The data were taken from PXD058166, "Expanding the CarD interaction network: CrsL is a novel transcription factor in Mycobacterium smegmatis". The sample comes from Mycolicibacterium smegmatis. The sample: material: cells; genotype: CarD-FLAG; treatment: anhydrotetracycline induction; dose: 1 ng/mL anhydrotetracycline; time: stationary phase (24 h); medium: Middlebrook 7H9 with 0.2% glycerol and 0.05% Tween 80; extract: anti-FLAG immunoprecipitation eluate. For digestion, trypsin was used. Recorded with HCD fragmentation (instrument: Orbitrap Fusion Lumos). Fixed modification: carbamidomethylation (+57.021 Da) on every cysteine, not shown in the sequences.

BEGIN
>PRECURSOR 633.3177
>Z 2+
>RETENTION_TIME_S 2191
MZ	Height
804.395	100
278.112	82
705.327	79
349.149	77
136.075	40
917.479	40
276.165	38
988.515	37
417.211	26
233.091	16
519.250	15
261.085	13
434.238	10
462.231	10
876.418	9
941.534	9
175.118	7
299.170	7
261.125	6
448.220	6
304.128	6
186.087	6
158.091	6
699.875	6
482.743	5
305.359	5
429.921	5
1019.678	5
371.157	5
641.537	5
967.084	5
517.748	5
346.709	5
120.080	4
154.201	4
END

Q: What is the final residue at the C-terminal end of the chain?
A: R, arginine.

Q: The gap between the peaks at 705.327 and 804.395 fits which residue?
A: That is a gap of 99.068, so it matches valine (V) (residue mass 99.068).

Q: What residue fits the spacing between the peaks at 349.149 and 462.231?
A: Subtraction gives 113.082, which matches the residue mass of leucine or isoleucine (L/I) (113.084).

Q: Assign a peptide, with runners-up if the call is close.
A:
1) YNAIVWQDTR: 99%

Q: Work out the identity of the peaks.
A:
y1+ 175.118
y2+ 276.165
y4+ 519.250
y5+ 705.327
y6+ 804.395
y7+ 917.479
y8+ 988.515
b2+ 278.112
b3+ 349.149
b4+ 462.231
y1-NH3+ 158.091
b2-NH3+ 261.085
a4+ 434.238
internal-NA 186.087
internal-NAI 299.170
imm. Y 136.075

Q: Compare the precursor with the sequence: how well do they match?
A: A theoretical m/z of 633.3173 puts the error at +0.6 ppm.

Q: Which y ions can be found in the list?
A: y1, y2, y4, y5, y6, y7 and y8.